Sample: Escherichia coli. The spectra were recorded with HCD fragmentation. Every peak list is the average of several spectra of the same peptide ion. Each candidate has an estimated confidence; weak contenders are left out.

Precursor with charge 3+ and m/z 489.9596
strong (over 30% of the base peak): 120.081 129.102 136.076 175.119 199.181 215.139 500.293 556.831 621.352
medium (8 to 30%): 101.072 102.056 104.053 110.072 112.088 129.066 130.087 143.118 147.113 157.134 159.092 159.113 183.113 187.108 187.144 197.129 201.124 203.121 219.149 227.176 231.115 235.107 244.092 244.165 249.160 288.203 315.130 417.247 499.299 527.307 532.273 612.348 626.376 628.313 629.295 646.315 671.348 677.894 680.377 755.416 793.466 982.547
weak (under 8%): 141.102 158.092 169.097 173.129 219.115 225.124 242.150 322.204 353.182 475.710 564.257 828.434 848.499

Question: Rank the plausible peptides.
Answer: IIEIGAVEVVNRR
Match confidence: confident, 99%

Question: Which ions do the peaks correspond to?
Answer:
175.119 → y1
322.204 → y5++
500.293 → y9++
556.831 → y10++
621.352 → y11++
677.894 → y12++
227.176 → b2
158.092 → y1-NH3
527.307 → y4-NH3
626.376 → y5-NH3
755.416 → y6-NH3
982.547 → y9-NH3
612.348 → y11-H2O++
199.181 → a2
242.150 → internal IGA
102.056 → imm(E)
112.088 → imm(R-NH3)

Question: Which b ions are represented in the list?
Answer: b2.

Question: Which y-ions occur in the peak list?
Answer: y1, y5, y9, y10, y11 and y12.